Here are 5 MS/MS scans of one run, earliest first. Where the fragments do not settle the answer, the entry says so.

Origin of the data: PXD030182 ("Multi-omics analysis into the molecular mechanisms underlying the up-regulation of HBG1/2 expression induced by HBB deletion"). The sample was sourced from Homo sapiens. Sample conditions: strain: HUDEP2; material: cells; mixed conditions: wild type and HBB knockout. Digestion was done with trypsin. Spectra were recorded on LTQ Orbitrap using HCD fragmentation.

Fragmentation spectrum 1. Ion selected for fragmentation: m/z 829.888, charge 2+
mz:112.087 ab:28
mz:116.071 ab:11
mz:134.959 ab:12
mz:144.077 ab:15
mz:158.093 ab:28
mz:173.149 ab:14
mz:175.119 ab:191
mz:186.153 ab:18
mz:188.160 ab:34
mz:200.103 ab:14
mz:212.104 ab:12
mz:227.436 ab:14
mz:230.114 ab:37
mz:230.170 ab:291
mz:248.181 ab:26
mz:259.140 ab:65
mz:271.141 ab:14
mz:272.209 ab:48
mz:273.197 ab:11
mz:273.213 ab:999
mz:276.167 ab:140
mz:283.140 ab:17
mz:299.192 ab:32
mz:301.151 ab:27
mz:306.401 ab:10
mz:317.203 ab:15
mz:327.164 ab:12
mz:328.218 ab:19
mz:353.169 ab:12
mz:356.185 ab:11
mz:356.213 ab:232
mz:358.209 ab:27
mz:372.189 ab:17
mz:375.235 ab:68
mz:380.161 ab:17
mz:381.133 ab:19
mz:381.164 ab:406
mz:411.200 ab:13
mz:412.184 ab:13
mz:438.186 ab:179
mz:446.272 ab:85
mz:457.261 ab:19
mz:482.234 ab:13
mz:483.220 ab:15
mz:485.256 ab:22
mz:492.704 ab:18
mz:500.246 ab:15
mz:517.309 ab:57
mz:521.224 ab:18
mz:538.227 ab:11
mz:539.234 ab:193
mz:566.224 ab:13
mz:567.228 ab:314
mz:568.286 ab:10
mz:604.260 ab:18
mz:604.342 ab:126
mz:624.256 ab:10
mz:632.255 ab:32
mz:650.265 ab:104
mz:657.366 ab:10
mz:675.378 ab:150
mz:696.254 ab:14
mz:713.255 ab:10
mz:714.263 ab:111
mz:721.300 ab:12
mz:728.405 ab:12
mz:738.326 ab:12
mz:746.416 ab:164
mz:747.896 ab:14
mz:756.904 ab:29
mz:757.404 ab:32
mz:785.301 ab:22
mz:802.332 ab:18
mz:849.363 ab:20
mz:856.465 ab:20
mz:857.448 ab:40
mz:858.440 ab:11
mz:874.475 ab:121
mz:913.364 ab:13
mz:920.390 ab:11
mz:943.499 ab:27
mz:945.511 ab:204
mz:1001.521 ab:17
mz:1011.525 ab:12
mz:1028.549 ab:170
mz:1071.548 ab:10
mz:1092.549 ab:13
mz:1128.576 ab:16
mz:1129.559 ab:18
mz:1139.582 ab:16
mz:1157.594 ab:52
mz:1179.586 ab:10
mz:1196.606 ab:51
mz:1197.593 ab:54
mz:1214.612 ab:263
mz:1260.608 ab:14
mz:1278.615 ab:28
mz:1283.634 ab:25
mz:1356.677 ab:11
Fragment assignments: b1 (381.164); b3 (567.228); tag ion (230.170); y13-CH4SO (1214.612); y10 (945.511); a3 (539.234); y1 (175.119); b2 (438.186); y11-CH4SO (1028.549); y8 (746.416); y7 (675.378); y2 (276.167); y6 (604.342); y9 (874.475); b4 (714.263); b4-CH4SO (650.265); y4 (446.272); y3 (375.235); y2-NH3 (259.140); y5 (517.309); y12-CH4SO (1157.594); y9-NH3 (857.448); internal AAS (230.114); immonium R-NH3 (112.087); y13 (1278.615); y1-NH3 (158.093); internal AASA (301.151); y3-NH3 (358.209); b5 (785.301); y9-H2O (856.465); b6-CH4SO (849.363); y13-H2O (1260.608); internal AQ (200.103); b4-H2O (696.254); internal AQA (271.141); b6 (913.364); y11 (1092.549); internal AAS-H2O (212.104); b5-CH4SO (721.300); a1 (353.169); y8-H2O (728.405); y7-H2O (657.366)
Plausible peptides:
1. [+229.1629]-C[+47.9847]GEM[+15.9949]AQAASAAVTR 40%

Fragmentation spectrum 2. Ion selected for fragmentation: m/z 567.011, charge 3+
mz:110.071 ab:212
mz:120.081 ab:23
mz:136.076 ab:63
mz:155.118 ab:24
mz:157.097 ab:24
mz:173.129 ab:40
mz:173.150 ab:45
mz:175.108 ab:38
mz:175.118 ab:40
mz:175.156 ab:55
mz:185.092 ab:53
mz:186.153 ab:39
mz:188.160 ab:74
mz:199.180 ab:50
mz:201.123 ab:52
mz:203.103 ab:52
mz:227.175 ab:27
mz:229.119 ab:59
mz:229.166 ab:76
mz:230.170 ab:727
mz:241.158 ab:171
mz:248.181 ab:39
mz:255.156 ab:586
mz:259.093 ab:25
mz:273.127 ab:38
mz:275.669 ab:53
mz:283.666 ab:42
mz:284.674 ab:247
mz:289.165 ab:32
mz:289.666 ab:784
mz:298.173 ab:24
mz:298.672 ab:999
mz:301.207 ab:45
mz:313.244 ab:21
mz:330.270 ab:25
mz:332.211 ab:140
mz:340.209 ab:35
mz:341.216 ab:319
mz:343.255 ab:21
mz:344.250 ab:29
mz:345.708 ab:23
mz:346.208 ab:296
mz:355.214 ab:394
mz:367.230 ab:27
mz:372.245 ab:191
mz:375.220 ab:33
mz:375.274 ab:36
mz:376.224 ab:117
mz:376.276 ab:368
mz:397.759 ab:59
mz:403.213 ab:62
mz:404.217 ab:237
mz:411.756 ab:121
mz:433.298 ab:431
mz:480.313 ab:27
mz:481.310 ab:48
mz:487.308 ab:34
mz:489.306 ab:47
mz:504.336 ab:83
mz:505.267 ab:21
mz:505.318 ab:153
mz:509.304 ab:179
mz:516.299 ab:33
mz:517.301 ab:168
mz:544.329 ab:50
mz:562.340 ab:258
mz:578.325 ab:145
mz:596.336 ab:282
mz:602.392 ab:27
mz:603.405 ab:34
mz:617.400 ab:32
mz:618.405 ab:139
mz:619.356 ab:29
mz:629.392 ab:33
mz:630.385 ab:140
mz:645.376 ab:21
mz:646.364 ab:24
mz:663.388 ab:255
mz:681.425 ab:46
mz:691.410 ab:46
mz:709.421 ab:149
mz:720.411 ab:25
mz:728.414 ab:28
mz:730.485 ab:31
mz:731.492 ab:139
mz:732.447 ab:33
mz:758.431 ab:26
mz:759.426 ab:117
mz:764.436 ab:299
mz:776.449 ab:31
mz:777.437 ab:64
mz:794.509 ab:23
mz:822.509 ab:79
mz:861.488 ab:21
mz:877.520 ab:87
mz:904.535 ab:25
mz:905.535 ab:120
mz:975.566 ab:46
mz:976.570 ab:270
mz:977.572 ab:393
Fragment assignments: b4++ (298.672); b4-H2O++ (289.666); tag ion (230.170); b3++ (255.156); y2 (433.298); b5++ (355.214); y1 (376.276); y5 (764.436); b5-H2O++ (346.208); b4 (596.336); y3 (562.340); y4 (663.388); immonium H (110.071); b2 (372.245); b3 (509.304); b5 (709.421); b4-H2O (578.325); b6++ (411.756); y6 (877.520); b6 (822.509); internal TT-H2O (185.092); internal TT (203.103); internal SL (201.123); y3-H2O (544.329); internal LL-CO (199.180); a3 (481.310); a5 (681.425); b5-H2O (691.410); b1 (301.207); internal SL-CO (173.129); internal TT-CO (175.108); a2 (344.250); internal LL (227.175); y4-NH3 (646.364); a6 (794.509); y4-H2O (645.376)
Plausible peptides:
1. (+229.16)-AAHSLLITTEGK(+229.16) 99%

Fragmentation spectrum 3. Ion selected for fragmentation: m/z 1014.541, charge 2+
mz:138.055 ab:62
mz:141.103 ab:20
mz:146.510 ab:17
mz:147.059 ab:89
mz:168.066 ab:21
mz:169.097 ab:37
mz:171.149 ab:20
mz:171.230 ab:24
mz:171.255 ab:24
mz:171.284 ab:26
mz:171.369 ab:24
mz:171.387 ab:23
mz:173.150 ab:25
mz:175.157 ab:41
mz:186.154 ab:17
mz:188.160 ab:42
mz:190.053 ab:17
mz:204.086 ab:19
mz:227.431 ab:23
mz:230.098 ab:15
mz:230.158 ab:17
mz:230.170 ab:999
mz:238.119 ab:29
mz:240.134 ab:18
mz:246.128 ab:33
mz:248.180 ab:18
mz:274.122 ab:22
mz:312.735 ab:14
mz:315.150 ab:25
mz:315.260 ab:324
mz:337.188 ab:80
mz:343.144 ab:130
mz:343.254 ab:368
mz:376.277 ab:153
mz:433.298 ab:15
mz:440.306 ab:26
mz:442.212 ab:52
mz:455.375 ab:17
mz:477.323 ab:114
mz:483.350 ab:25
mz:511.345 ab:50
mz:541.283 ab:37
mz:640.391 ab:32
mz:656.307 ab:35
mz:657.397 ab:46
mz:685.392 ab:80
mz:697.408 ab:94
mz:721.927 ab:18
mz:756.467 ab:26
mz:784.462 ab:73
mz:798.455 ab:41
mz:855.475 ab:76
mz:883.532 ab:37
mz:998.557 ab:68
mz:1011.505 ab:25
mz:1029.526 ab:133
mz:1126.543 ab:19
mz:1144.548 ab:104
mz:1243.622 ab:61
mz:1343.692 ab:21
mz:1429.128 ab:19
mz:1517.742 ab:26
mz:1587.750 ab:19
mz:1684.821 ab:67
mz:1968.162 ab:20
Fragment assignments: tag ion (230.170); b1 (343.254); a1 (315.260); y1 (376.277); y7 (1029.526); internal PAC[+71.0371] (343.144); y2 (477.323); y8 (1144.548); y4 (697.408); b4 (685.392); y6 (855.475); b5 (784.462); b7 (998.557); y13 (1684.821); y9 (1243.622); internal PAC[+71.0371]V (442.212); b3 (511.345); a4 (657.397); y5 (798.455); internal PA (169.097); internal PAC[+71.0371]VV (541.283); b6 (883.532); internal PAC[+71.0371]VVD (656.307); internal C[+71.0371]V-CO (246.128); y3 (640.391); b2 (440.306); a5 (756.467); a3 (483.350); y7-H2O (1011.505); internal C[+71.0371]V (274.122); internal PA-CO (141.103); y12 (1587.750); y8-H2O (1126.543)
Plausible peptides:
1. [+229.1629]-LPAC[+71.0371]VVDC[+71.0371]GTGYTK[+229.1629] with an M+1 precursor 90%

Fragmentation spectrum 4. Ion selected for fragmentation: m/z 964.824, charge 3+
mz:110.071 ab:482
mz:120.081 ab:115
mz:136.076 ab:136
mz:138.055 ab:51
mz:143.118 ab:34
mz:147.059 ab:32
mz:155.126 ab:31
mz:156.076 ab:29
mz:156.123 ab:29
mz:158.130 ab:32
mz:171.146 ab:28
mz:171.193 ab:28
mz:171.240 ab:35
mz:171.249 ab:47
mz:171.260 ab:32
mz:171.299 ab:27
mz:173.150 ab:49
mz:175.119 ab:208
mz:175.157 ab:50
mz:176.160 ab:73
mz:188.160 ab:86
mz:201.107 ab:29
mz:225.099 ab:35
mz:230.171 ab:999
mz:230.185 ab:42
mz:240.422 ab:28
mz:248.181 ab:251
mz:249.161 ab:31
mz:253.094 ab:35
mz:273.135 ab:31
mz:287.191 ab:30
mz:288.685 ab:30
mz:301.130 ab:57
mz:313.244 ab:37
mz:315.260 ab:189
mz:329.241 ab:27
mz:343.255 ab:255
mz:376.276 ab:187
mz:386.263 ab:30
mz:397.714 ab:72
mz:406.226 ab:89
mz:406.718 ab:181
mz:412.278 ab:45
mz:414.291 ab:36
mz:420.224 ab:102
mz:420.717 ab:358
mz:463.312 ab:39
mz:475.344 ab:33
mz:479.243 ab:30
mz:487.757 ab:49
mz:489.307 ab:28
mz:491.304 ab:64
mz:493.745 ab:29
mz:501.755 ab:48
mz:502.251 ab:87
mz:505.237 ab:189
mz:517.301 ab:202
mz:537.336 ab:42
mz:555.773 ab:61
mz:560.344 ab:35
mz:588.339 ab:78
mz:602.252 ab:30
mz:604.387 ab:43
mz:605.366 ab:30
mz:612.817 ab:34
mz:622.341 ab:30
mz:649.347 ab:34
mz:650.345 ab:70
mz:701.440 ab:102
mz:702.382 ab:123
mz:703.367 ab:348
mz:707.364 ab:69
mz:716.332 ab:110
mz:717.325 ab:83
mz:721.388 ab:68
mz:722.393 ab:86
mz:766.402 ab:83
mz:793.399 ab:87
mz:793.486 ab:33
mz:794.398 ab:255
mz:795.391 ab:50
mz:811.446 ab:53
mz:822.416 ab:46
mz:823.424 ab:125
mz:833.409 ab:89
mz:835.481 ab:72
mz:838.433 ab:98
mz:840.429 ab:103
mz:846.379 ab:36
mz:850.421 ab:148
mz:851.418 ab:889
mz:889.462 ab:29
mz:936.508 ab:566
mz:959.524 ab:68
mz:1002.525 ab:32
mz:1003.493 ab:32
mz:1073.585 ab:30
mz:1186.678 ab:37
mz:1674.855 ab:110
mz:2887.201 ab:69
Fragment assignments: tag ion (230.171); immonium H (110.071); b5++ (420.717); b4 (703.367); b1 (343.255); y1 (175.119); b2 (517.301); a1 (315.260); y5 (505.237); immonium Y (136.076); b5-H2O M+1 (823.424); y7 (716.332); y13 (1674.855); b5 (840.429); b6++ (502.251); b3 (588.339); internal PMMELK[+229.1629] (959.524); b5-H2O (822.416); y9 (1186.678); a3 (560.344); b6 (1003.493); y6-NH3 (602.252); y8 (1073.585); a2 (489.307)
Plausible peptides:
1. [+229.1629]-IC[+71.0371]AN[+0.9840]HYITPMMELK[+229.1629]PNAGSDR with an M+1 precursor 90%

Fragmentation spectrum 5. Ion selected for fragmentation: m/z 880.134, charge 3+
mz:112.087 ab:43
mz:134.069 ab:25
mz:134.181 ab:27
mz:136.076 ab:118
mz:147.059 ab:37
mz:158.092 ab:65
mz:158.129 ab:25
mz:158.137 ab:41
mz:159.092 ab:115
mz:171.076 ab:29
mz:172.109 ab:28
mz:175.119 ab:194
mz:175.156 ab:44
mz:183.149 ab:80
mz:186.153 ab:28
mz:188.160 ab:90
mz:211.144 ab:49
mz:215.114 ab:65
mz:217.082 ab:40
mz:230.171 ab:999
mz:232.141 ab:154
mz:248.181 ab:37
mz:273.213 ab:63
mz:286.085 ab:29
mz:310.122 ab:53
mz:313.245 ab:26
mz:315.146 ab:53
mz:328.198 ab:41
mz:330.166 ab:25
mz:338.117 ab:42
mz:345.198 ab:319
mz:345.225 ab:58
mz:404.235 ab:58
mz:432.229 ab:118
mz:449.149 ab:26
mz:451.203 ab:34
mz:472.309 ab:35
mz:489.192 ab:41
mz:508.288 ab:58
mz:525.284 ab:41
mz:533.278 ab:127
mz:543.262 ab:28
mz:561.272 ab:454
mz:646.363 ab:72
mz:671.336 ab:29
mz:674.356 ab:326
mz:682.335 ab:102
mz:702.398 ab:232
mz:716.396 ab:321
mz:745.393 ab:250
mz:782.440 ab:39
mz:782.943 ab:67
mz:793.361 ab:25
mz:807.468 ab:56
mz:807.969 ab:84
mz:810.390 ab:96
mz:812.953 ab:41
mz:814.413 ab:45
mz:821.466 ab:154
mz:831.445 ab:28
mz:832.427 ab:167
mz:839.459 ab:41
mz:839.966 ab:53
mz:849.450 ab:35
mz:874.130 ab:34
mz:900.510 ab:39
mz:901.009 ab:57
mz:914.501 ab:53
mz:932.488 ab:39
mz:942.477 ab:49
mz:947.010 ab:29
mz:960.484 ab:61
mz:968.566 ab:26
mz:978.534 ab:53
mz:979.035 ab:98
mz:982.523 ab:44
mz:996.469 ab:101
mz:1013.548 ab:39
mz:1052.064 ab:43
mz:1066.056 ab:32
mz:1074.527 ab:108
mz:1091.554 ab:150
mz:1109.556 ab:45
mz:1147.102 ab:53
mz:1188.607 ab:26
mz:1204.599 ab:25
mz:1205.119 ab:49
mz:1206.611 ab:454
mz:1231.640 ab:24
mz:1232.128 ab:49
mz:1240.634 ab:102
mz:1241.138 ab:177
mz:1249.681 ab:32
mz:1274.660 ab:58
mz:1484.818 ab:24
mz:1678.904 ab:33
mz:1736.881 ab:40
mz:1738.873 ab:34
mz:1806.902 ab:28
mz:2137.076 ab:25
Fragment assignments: tag ion (230.171); b3 (561.272); y9 (1206.611); b4 (674.356); b9++ (716.396); b1 (345.198); b5 (745.393); y1 (175.119); b6 (832.427); y2 (232.141); b11++ (821.466); a3 (533.278); b2 (432.229); immonium Y (136.076); immonium W (159.092); b8 (1074.527); y5 (682.335); y7 (996.469); b13++ M+1 (979.035); y6 (810.390); internal PL-CO (183.149); a4 (646.363); y10++ M+1 (782.943); y1-NH3 (158.092); y2-NH3 (215.114); b7 (960.484); y4 (508.288); y3 (345.225); a2 (404.235); internal WQ (315.146); internal C[+71.0371]Y-CO (310.122); y11++ M+1 (839.966); b13++ (978.534); b12++ (914.501); internal PL (211.144); b7-H2O (942.477); y8 (1109.556); b6-H2O (814.413); y14++ (982.523); immonium R-NH3 (112.087); internal C[+71.0371]Y (338.117); y3-NH3 (328.198); b11-NH3++ (812.953); internal PLWQ (525.284); y11++ (839.459); internal WQC[+71.0371] (489.192); internal SE (217.082); y10++ (782.440); a7 (932.488); internal NK[+229.1629] (472.309); internal C[+71.0371]YL (451.203); precursor-NH3+++ (874.130); y13++ (947.010); b3-H2O (543.262); y6-NH3 (793.361); internal SEL (330.166)
Plausible peptides:
1. [+229.1629]-DSELASQNK[+229.1629]PLWQC[+71.0371]YLGR with an M+1 precursor 90%